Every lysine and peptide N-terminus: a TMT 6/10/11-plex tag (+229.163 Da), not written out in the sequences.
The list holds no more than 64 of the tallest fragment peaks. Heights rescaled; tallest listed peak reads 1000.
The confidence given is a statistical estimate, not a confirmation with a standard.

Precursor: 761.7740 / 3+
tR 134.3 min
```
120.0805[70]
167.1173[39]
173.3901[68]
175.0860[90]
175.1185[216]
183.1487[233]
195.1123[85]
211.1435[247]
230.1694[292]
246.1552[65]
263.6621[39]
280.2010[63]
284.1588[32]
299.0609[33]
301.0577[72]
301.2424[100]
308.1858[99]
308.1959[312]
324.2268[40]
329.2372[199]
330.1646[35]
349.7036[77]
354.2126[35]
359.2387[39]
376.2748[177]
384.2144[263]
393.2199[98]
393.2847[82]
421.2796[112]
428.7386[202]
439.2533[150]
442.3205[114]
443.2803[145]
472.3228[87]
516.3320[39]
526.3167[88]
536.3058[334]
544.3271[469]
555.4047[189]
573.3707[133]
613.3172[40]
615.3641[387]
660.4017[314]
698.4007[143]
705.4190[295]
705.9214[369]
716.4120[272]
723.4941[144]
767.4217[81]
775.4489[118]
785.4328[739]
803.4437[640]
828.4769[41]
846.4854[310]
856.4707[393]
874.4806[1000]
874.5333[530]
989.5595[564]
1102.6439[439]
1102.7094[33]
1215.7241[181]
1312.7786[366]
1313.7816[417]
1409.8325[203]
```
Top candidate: VNTATSAPPLIDLTSTIIAR
Estimated probability: 0.99
PTMs: only the fixed ones
Calculated monoisotopic mass: 2282.3049 Da
Error: -2.0 ppm
Share of listed intensity explained: 84%
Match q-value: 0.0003
Neutral mass: 2282.300 Da
Residues whose order the peaks leave open: L13-T14
Labelled peaks:
```
120.0805[70] ?
167.1173[39] internal-PP-CO
173.3901[68] ?
175.0860[90] ?
175.1185[216] y1
183.1487[233] internal-PL-CO
195.1123[85] internal-PP
211.1435[247] internal-PL
230.1694[292] whole tag
246.1552[65] y2
263.6621[39] ?
280.2010[63] ?
284.1588[32] ?
299.0609[33] ?
301.0577[72] ?
301.2424[100] a1
308.1858[99] ?
308.1959[312] internal-PPL
324.2268[40] internal-PLI
329.2372[199] b1
330.1646[35] internal-DLT
349.7036[77] ?
354.2126[35] ?
359.2387[39] y3
376.2748[177] ?
384.2144[263] ?
393.2199[98] ?
393.2847[82] ?
421.2796[112] internal-PPLI
428.7386[202] ?
439.2533[150] internal-PLID
442.3205[114] ?
443.2803[145] b2
472.3228[87] y4
516.3320[39] a3
526.3167[88] b3-H2O
536.3058[334] internal-PPLID
544.3271[469] b3
555.4047[189] ?
573.3707[133] y5
613.3172[40] ?
615.3641[387] b4
660.4017[314] y6
698.4007[143] b5-H2O
705.4190[295] y13^2
705.9214[369] y13^2 iso1
716.4120[272] b5
723.4941[144] ?
767.4217[81] ?
775.4489[118] y15-H2O^2
785.4328[739] b6-H2O
803.4437[640] b6
828.4769[41] ?
846.4854[310] a7
856.4707[393] b7-H2O
874.4806[1000] b7
874.5333[530] y8
989.5595[564] y9
1102.6439[439] y10
1102.7094[33] ?
1215.7241[181] y11
1312.7786[366] y12
1313.7816[417] y12 iso1
1409.8325[203] y13
```

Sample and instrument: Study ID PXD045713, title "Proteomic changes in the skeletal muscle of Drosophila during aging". Species: Drosophila melanogaster. Sample conditions: run type: fraction series; strain: w1118; material: thorax (skeletal muscle), male; mixed conditions: age 1 week and 8 weeks; fraction: 4. Enzyme: trypsin. Spectra were recorded on Orbitrap Fusion using HCD fragmentation.